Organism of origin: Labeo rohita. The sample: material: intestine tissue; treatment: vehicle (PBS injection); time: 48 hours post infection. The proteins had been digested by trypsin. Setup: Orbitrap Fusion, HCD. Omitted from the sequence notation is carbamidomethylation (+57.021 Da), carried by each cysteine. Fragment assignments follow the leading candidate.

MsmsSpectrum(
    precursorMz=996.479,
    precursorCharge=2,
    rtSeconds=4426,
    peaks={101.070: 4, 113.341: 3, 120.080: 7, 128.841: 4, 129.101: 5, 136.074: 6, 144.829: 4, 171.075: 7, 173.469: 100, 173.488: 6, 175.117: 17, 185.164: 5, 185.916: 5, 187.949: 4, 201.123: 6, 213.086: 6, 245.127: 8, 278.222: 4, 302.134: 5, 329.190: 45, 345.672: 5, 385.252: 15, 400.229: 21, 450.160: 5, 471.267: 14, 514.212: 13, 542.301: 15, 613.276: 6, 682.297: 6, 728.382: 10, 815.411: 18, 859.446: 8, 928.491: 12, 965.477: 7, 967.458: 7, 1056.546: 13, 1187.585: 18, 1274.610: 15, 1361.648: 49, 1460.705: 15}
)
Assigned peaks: 175.117 -> y1+ +R, 329.190 -> y3+ +PG, 400.229 -> y4+ +A, 471.267 -> y5+ +A, 542.301 -> y6+ +A, 728.382 -> y7+ +W, 815.411 -> y8+ +S, 928.491 -> y9+ +L, 1056.546 -> y10+ +Q, 1187.585 -> y11+ +M, 1274.610 -> y12+ +S, 1361.648 -> y13+ +S, 1460.705 -> y14+ +V, 302.134 -> b3+ +VSD, 514.212 -> b5-H2O+, 613.276 -> b6-H2O+, 201.123 -> int TV, 101.070 -> Q immonium
Suggested sequence: VSDETVSSMQLSWAAAPGR [near certain, 99%]
Elemental formula: C84H134N24O30S | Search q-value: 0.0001